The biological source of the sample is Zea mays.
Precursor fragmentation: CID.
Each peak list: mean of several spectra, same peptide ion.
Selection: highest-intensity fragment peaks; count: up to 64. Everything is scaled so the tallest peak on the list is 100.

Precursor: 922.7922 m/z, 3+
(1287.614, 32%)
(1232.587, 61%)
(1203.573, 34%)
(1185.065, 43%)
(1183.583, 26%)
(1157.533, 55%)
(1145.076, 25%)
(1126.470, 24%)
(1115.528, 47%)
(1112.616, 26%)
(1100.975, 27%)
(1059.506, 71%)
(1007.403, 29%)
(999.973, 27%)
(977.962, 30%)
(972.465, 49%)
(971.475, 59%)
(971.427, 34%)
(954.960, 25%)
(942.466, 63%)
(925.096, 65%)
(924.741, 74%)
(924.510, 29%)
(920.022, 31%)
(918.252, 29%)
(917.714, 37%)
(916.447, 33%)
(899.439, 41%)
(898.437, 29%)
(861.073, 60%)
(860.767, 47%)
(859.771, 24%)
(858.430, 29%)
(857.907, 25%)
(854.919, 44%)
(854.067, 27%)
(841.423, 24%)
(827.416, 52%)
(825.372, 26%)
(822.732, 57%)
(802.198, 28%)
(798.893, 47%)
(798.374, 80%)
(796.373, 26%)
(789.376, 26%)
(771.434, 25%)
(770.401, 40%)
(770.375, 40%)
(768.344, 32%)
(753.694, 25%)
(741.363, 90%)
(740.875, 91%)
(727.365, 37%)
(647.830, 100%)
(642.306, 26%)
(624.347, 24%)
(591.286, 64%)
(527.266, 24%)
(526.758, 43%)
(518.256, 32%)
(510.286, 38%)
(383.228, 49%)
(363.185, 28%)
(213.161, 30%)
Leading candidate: SVTLHDDGKVELWDLSSNFFLSEK
Match confidence: 99%
Could also be: nothing close
Mods: none; Monoisotopic mass: 2765.3548 Da; Share of listed intensity explained: 32%; Residues whose order the peaks leave open: S1-D7, K9-V10, S17-N18, F19-L21, S22-K24
Peak identities: y3 = 363.185, b4-H2O = 383.228, b10-NH3(2+) = 518.256, b10(2+) = 526.758, b10(2+) iso1 = 527.266, b11(2+) = 591.286, b12(2+) = 647.830, b13(2+) = 740.875, b7 = 768.344, y6 = 770.401, b14-H2O(2+) = 789.376, b14(2+) = 798.374, b8 = 825.372, b15(2+) = 854.919, y14(2+) = 857.907, b16(2+) = 898.437, y8 = 971.475, y8 iso1 = 972.465